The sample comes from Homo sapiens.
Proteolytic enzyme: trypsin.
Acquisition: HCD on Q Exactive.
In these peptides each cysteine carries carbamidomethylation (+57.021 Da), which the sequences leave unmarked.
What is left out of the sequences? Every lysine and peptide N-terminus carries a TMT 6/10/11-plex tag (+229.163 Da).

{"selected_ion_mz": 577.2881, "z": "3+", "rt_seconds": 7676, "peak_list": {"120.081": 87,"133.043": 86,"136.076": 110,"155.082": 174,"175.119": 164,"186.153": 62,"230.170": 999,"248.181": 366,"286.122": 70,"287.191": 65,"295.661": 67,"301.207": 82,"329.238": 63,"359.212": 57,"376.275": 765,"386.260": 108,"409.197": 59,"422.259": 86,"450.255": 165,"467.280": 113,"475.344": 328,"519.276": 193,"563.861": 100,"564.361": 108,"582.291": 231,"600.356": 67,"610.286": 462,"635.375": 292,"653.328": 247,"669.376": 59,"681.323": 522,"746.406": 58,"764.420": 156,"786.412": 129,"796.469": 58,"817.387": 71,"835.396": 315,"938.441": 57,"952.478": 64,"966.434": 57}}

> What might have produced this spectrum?
GYCAPGMECVK
How sure: 99%

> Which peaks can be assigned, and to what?
immonium C(cam) = 133.04, immonium Y = 136.08, int(PG) = 155.08, cleaved tag = 230.17, int(PGM) = 286.12, b1 = 287.19, y1 = 376.28, a2 = 422.26, b2 = 450.26, y2 = 475.34, a3 = 582.29, b3 = 610.29, y3 = 635.38, a4 = 653.33, b4 = 681.32, y4-H2O = 746.41, y4 = 764.42, b6-H2O = 817.39, b6 = 835.40, a7 = 938.44, y6 = 952.48, b7 = 966.43

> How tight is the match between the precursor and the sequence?
Compared with the calculated m/z (577.2874), the error amounts to +1.2 ppm.

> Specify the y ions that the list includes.
y1, y2, y3, y4 and y6.